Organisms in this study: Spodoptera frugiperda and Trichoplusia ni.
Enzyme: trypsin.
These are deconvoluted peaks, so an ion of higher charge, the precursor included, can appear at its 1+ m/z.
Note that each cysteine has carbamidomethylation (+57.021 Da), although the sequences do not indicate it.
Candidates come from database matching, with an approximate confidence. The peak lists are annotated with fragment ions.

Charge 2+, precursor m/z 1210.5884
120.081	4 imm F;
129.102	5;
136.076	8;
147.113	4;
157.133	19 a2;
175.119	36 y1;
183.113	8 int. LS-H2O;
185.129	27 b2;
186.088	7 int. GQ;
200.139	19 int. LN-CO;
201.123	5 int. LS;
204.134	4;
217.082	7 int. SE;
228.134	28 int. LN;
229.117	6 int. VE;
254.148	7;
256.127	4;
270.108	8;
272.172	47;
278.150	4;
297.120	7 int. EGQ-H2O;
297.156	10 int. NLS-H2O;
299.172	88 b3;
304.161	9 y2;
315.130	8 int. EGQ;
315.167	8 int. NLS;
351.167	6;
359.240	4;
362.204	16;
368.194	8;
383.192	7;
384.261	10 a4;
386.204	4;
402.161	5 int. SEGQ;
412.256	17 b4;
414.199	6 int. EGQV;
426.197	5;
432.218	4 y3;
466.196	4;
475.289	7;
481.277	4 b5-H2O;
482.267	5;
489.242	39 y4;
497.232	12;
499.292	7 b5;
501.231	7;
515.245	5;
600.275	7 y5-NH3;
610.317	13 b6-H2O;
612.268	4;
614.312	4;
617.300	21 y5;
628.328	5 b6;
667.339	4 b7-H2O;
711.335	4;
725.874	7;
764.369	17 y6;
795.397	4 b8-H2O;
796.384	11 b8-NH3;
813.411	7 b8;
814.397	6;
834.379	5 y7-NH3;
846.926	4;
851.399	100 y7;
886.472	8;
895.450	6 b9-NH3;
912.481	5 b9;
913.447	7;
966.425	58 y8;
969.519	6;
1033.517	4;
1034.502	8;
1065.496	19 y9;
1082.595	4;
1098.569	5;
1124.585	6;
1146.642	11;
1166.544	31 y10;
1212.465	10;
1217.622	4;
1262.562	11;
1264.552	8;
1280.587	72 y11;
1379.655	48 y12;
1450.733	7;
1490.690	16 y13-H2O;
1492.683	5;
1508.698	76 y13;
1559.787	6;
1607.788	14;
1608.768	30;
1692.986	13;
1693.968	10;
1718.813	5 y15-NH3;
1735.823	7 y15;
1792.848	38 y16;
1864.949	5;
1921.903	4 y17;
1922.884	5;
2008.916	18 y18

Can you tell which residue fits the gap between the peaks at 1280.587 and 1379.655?
The gap equals 99.068 and corresponds to valine (V), which has a residue mass of 99.068.

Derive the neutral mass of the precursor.
2419.162 Da = 2 × (m/z − 1.00728).

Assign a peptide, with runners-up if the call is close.
ALNLSEGQVEVNTVDSFQGQER (99%)

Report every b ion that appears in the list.
b2, b3, b4, b5, b6, b8 and b9.

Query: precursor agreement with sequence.
We calculate m/z 1210.5880, so the error is +0.3 ppm.